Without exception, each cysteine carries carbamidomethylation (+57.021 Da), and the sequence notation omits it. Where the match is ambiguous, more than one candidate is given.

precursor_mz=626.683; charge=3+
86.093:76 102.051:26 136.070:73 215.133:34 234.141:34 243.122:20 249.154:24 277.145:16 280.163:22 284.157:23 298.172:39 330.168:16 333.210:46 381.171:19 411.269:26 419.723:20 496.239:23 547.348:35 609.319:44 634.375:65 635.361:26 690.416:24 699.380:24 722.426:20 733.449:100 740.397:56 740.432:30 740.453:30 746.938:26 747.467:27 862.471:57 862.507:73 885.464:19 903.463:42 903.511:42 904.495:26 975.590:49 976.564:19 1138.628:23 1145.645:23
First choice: LTDPSLLYLEVSTLVSK
Confidence: confident
Not ruled out: nothing close
Modified residues: none
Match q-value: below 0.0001
From protein: Exocyst complex component 3 (EXOC3, O60645)
Protein positions: 668-684
Measured neutral mass: 1877.027 Da
Residues the ladder does not order: L1-D3, P4-L7, T13-L14, S16-K17
Fragment assignments: y(2) 234.141 | b(3) 330.168 | y(3) 333.210 | b(5)-H2O 496.239 | y(5) 547.348 | b(6)-H2O 609.319 | y(6) 634.375 | y(7) 733.449 | b(7) 740.432 | y(8) 862.471 | b(8)-H2O 885.464 | y(9) 975.590 | y(10) 1138.628

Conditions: The analysed material came from Homo sapiens. Protease for the digest: trypsin. Instrument | TripleTOF 5600.